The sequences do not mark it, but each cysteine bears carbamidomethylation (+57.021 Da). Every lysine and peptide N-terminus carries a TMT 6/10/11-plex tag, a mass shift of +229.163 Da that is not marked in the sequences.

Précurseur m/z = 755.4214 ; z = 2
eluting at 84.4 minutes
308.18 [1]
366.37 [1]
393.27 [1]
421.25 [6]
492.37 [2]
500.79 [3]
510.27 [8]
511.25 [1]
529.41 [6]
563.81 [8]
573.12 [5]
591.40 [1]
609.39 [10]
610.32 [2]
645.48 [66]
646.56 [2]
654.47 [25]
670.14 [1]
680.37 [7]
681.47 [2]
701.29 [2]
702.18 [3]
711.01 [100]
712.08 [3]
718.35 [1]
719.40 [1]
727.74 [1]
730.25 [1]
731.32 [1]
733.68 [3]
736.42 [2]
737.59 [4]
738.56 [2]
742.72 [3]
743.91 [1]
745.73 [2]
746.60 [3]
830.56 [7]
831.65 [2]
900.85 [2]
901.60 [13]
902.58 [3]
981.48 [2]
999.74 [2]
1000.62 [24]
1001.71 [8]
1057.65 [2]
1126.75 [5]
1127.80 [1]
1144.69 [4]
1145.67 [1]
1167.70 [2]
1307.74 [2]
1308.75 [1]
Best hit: LSVSDVAVGSYLA (very high)
Molecular formula: C65[13C]4H113N14[15N]O22 | Matched intensity: 31% | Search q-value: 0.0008 | Source protein: Glutathione S-transferase (Synpcc7942_1256, Q31NT3) | Protein positions: 135-147 | Species: Synechococcus elongatus | Measured neutral mass: 1508.828 Da | Peptide ends: one end was not made by the enzyme
What each peak is: 1000.62 = b8; 901.60 = b7; 609.39 = y6; 510.27 = y5; 1001.71 = b8+i; 830.56 = b6; 680.37 = y7; 529.41 = b3; 1126.75 = b10-18; 1144.69 = b10; 902.58 = b7+i; 746.60 = precursor-18(2+); 1307.74 = b11; 492.37 = y5-18; 831.65 = b6+i; 1057.65 = b9; 610.32 = y6+i; 681.47 = y7+i; 1308.75 = b11+i; 511.25 = y5+i; 1145.67 = b10+i; 1127.80 = b10-18+i

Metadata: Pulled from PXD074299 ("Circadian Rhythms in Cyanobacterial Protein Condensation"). Material from Synechococcus elongatus PCC 7942 = FACHB-805 was analysed. Sample details: strain: PCC 7942; time: dawn; extract: insoluble pellet fraction. The proteins underwent trypsin digestion. Run on Orbitrap Fusion Lumos, fragmented with CID. Low-resolution MS/MS; allow 0.5 m/z on fragment masses.